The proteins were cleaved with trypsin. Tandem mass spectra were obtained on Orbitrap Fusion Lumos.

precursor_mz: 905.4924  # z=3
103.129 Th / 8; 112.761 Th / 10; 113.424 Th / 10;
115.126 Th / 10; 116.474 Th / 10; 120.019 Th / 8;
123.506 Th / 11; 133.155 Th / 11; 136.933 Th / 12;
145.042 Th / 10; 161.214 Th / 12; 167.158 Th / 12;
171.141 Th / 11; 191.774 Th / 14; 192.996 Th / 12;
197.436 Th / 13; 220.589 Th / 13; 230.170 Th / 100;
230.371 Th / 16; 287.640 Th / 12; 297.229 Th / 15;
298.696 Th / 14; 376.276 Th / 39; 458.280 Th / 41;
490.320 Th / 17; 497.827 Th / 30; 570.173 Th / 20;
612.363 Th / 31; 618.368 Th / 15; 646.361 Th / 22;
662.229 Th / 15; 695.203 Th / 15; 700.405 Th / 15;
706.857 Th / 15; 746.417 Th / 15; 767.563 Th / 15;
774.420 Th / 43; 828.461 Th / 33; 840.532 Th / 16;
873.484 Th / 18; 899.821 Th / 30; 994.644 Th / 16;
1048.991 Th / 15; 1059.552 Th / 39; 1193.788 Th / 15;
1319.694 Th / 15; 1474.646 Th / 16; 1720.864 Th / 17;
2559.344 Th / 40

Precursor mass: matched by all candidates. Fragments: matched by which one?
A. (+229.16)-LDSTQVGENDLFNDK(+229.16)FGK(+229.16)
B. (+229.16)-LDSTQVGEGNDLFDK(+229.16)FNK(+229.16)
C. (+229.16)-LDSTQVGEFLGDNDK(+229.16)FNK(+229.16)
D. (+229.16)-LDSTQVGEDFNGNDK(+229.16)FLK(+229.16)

Candidate C: (+229.16)-LDSTQVGEFLGDNDK(+229.16)FNK(+229.16). Tally of matched b and y ions: 7 for A, 10 for B, 12 for C and 7 for D.

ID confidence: 99%
Marked peaks:
230.17: intact tag
376.28: y1
458.28: b2
490.32: y2
497.83: y4^2+
612.36: y6^2+
618.37: a4
646.36: b4
746.42: y9-NH3^2+
774.42: b5
828.46: y10^2+
873.48: b6
899.82: p-NH3^3+
994.64: y4
1059.55: b8
1319.69: b10